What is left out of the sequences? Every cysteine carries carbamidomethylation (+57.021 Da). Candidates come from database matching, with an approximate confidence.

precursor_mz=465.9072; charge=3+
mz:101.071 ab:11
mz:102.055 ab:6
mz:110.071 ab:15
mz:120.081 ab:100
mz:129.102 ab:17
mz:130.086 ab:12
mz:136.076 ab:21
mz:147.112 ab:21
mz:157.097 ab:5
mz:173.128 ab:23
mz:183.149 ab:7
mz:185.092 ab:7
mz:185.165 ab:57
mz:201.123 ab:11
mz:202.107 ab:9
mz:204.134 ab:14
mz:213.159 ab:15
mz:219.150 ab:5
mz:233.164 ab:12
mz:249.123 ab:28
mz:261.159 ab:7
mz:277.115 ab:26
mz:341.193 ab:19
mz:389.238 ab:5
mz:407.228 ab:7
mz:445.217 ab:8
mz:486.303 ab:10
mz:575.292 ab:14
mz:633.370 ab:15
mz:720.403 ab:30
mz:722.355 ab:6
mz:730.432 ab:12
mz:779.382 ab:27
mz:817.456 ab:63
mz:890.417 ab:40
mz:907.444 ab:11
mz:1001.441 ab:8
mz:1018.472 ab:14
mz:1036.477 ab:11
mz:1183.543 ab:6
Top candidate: VLFEQGFSFHGK
Posterior probability: 99%
Chemical formula: C67H94N16O17 | Calculated mass: 1394.6983 Da | Precursor error: +1.1 ppm | Share of listed intensity explained: 68% | Backbone bonds with an ion: 9 of 11 | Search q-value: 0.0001 | Source protein: REST corepressor 1 (rcor1, A1L228) | Location: 152-163 | Organism: Danio rerio | Neutral mass: 1394.700 Da | Order not fixed by the main ion series: V1-L2, S8-F9
Peak annotations: 101.07 (Imm-Q), 102.06 (Imm-E), 110.07 (Imm-H), 120.08 (Imm-F), 129.10 (y1-H2O), 130.09 (y1-NH3), 147.11 (y1), 185.17 (a2), 204.13 (y2), 213.16 (b2), 233.16 (internal-LF-CO), 249.12 (internal-FE-CO), 261.16 (internal-LF), 277.12 (internal-FE), 341.19 (y3), 445.22 (y8-H2O 2+), 575.29 (y5), 722.36 (y6), 779.38 (y7), 890.42 (y8-NH3), 907.44 (y8), 1018.47 (y9-H2O), 1036.48 (y9), 1183.54 (y10)

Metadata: The specimen is from Danio rerio. Experimental condition: material: larval heads. Proteolysis: trypsin. Acquisition was done on Q Exactive. Fragment m/z values are singly charged equivalents where a charge could be assigned, and as recorded otherwise.